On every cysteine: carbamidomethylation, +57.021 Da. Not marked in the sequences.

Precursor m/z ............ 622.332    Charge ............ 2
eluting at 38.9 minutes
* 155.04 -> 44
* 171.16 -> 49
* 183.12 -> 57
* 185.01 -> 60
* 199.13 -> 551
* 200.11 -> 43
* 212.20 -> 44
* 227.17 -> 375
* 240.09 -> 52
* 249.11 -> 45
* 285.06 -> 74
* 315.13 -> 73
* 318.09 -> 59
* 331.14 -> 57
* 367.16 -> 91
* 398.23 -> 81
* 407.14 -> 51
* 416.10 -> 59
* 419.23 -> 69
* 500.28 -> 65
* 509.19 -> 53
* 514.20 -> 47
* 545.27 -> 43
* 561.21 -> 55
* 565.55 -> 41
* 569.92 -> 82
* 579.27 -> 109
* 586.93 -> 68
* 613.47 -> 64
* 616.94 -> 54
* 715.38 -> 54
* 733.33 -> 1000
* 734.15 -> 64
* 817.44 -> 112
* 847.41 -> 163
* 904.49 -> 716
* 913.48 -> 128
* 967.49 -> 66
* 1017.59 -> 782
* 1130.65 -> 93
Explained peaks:
| m/z | ion |
|---|---|
| 155.04 | y1 |
| 199.13 | a2 |
| 227.17 | b2 |
| 318.09 | y2 |
| 367.16 | y6^2+ |
| 419.23 | y3 |
| 500.28 | y9-H2O^2+ |
| 509.19 | y9^2+ |
| 561.21 | y4-H2O |
| 579.27 | y4 |
| 613.47 | prec-H2O^2+ |
| 715.38 | y6-H2O |
| 733.33 | y6 |
| 734.15 | y6 isotope |
| 847.41 | y7 |
| 904.49 | y8 |
| 1017.59 | y9 |
| 1130.65 | y10 |
Peptide call: ILIGNPGCTYK[+8.0142] - 99%
Modified residues: a heavy SILAC label on K11
Elemental formula: C49[13C]6H90N12[15N]2O16S
Backbone bonds with an ion: 9 of 10
Organism: Homo sapiens
Residues the ladder does not order: P6-G7

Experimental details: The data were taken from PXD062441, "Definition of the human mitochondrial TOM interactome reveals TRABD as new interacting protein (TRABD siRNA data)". The analysed material came from Homo sapiens. Sample details: strain: HEK293 Flp-In T-REx; material: whole cell lysate; medium: SILAC DMEM high glucose with 10% dialyzed FBS; time: 72 h after siRNA transfection; silac mix: TRABD siRNA versus non-targeting siRNA. The proteins had been digested by trypsin. MS2 spectra: HCD, acquired on Orbitrap Ascend. Expect fragment mass errors of up to 0.5 m/z.